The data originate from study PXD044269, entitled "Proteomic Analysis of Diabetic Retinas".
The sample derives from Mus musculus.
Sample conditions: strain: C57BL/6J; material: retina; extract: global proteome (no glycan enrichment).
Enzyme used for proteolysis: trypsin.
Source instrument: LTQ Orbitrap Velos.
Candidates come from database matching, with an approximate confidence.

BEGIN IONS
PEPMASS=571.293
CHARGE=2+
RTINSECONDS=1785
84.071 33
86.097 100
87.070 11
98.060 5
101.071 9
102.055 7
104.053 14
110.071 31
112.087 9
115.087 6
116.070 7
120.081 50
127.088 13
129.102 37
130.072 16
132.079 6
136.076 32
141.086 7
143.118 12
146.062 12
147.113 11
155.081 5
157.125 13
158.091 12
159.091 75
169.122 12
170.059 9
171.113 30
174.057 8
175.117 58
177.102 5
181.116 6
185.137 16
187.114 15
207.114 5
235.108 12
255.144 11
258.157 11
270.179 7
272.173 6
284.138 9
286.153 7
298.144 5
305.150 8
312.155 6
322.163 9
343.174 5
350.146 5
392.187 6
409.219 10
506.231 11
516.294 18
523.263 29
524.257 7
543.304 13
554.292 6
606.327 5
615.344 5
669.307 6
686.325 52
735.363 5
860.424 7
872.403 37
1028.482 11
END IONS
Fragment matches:
m/z 175.12: y1 +R
m/z 409.22: y3 +SF
m/z 523.26: y4 +N
m/z 686.33: y5 +Y
m/z 872.40: y6 +W
m/z 1028.48: y8 +GV
m/z 171.11: b2 +LG
m/z 270.18: b3 +V
m/z 158.09: y1-NH3
m/z 392.19: y3-NH3
m/z 506.23: y4-NH3
m/z 143.12: a2
m/z 207.11: SF-CO internal
m/z 235.11: SF internal
m/z 258.16: VW-CO internal
m/z 286.15: VW internal
m/z 343.17: GVW internal
m/z 350.15: WY internal
m/z 86.10: imm. L/I
m/z 112.09: imm. R-NH3
m/z 120.08: imm. F
m/z 136.08: imm. Y
m/z 159.09: imm. W
Peptide: LGVWYNSFR (0.99)
Formula: C55H76N14O13
Monoisotopic mass: 1140.5716 Da
Share of listed intensity explained: 57%
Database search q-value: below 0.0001
Source protein: Peroxiredoxin-like 2A (Prxl2a, Q9CYH2)
Location: 145-153
Measured neutral mass: 1140.571 Da
Order taken from the database: S7-F8